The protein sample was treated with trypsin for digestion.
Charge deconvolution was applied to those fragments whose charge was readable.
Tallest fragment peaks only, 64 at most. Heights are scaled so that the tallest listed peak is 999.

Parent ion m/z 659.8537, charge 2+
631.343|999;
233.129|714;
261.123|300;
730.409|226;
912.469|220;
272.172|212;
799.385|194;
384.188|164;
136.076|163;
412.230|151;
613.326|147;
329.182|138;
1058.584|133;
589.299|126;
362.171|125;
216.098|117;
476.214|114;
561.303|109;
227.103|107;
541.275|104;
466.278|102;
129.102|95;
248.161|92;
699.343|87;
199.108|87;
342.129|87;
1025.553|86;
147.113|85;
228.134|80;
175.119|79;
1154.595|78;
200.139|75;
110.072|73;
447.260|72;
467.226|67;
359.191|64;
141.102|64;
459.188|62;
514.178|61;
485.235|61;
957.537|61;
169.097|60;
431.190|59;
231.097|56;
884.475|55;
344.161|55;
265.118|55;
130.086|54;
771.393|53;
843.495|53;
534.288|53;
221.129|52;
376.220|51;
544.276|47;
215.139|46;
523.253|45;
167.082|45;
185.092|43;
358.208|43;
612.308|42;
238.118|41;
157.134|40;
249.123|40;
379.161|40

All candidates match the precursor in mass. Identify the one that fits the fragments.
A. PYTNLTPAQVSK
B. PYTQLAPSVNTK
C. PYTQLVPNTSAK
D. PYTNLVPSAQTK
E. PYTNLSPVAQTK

D; PYTNLVPSAQTK. Matched b and y fragment ions: 9 for A, 7 for B, 5 for C, 14 for D and 12 for E.

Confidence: 99%
Ion assignments:
| m/z | ion |
|---|---|
| 129.102 | y1-H2O+ |
| 130.086 | y1-NH3+ |
| 136.076 | immonium Y |
| 147.113 | y1+ |
| 167.082 | int. PS-H2O |
| 185.092 | int. PS |
| 200.139 | int. NL-CO |
| 216.098 | int. TN |
| 228.134 | int. NL |
| 233.129 | a2+ |
| 248.161 | y2+ |
| 261.123 | b2+ |
| 265.118 | int. YT |
| 329.182 | int. TNL |
| 344.161 | b3-H2O+ |
| 358.208 | y3-H2O+ |
| 359.191 | y3-NH3+ |
| 362.171 | b3+ |
| 376.220 | y3+ |
| 379.161 | int. YTN |
| 384.188 | int. PSAQ |
| 447.260 | y4+ |
| 459.188 | b4-NH3+ |
| 476.214 | b4+ |
| 485.235 | int. PSAQT |
| 534.288 | y5+ |
| 561.303 | a5+ |
| 589.299 | b5+ |
| 613.326 | y6-H2O+ |
| 631.343 | y6+ |
| 730.409 | y7+ |
| 843.495 | y8+ |
| 957.537 | y9+ |
| 1058.584 | y10+ |
| 1154.595 | b11-H2O+ |